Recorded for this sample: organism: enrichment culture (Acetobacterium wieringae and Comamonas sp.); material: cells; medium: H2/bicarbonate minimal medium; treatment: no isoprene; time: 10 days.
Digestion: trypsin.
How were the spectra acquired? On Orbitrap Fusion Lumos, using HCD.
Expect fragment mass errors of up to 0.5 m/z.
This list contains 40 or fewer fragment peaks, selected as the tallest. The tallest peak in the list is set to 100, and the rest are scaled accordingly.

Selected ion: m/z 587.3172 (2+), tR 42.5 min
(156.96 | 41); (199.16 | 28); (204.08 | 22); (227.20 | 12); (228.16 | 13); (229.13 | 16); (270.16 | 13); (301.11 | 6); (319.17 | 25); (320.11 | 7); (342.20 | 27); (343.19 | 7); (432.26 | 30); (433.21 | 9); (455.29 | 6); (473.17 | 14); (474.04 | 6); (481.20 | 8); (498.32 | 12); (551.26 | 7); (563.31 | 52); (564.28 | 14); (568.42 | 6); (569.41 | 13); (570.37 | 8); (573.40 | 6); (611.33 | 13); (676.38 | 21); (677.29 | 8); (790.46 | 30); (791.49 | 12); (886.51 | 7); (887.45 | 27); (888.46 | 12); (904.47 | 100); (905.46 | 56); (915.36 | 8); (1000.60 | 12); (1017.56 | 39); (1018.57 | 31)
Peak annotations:
  204.08 y2+ +GK
  319.17 y3+ +D
  432.26 y4+ +L
  563.31 y5+ +M
  676.38 y6+ +I
  790.46 y7+ +N
  904.47 y8+ +N
  1017.56 y9+ +I
  156.96 b1+ +(+43.01)-L
  270.16 b2+ +I
  498.32 b4+ +NN
  611.33 b5+ +I
  301.11 y3-H2O+
  886.51 y8-H2O+
  887.45 y8-NH3+
  1000.60 y9-NH3+
  481.20 b4-NH3+
  433.21 y4+ iso1
  564.28 y5+ iso1
  677.29 y6+ iso1
  791.49 y7+ iso1
  888.46 y8-NH3+ iso1
  905.46 y8+ iso1
  1018.57 y9+ iso1
Candidate sequences:
1) (+43.01)-LINNIMLDGK: 85%
Mods: carbamylation on the N-terminus
Elemental formula: C50H88N14O16S
Theoretical neutral mass: 1172.6223 Da
Matched intensity: 77%
Backbone bonds with an ion: 8 of 9
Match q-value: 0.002
Residues whose order the peaks leave open: G9-K10